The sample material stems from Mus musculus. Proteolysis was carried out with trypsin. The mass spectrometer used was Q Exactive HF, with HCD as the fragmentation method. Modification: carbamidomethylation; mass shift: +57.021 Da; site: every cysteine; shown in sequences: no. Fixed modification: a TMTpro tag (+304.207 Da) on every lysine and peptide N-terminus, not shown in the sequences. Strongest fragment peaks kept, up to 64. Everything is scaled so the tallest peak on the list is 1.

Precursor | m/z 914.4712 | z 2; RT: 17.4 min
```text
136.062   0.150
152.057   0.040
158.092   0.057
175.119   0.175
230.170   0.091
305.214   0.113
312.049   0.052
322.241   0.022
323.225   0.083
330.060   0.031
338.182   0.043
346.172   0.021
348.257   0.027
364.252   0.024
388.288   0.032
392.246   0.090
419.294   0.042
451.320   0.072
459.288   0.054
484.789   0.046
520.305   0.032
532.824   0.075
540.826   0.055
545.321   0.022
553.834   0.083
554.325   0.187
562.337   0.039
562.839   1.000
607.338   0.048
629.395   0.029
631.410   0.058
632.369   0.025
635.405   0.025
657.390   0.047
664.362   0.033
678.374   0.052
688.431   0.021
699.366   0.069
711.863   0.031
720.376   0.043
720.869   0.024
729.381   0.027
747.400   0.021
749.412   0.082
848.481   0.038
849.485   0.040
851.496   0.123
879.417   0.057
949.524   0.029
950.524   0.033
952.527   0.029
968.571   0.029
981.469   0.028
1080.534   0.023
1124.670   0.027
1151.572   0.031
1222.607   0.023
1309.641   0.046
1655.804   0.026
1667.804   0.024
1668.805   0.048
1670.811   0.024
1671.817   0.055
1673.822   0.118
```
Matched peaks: y1 at 175.12, y9 at 879.42, b1 at 392.25, b2 at 520.31, b3 at 607.34, b4 at 678.37, b5 at 749.41, b6 at 848.48, b7 at 949.52, y1-NH3 at 158.09, a1 at 364.25, intact tag at 305.21, b6 13C at 849.49, b7 13C at 950.52
Top hit: SQSAAVTPSSSTSSAR (99%)
Molecular formula: C67[13C]7H127N21[15N]2O30 | Precursor error: -0.9 ppm | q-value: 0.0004 | Neutral mass: 1826.928 Da | Order not fixed by the main ion series: P8-A15